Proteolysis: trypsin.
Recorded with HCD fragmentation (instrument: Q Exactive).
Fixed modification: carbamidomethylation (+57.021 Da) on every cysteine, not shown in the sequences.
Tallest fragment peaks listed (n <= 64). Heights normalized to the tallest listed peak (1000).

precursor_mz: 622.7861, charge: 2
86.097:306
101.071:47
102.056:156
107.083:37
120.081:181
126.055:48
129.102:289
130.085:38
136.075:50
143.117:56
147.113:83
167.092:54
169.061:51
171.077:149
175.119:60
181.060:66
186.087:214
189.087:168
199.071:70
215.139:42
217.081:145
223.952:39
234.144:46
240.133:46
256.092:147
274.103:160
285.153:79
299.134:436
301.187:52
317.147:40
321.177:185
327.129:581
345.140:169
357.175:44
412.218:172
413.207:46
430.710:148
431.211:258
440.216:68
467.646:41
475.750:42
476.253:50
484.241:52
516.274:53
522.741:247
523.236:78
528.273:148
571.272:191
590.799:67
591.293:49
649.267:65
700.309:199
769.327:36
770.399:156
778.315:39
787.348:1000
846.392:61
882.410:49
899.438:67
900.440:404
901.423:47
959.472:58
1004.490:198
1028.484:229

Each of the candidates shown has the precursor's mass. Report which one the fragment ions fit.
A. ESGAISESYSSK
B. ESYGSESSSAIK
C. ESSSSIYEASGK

Candidate A, ESGAISESYSSK. How many b and y ions match? 12 for A, 3 for B and 3 for C.

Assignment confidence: secure, 99%
Annotated peaks: y1 (147.113) | y2 (234.144) | y3 (321.177) | y4 (484.241) | y5 (571.272) | y6 (700.309) | y7 (787.348) | y8 (900.440) | y10 (1028.484) | b2 (217.081) | b3 (274.103) | b4 (345.140) | y1-H2O (129.102) | y1-NH3 (130.085) | y7-H2O (769.327) | y8-H2O (882.410) | b2-H2O (199.071) | b3-H2O (256.092) | b4-H2O (327.129) | b5-H2O (440.216) | a1 (102.056) | a2 (189.087) | a4 (317.147) | L/I immonium (86.097) | Y immonium (136.075)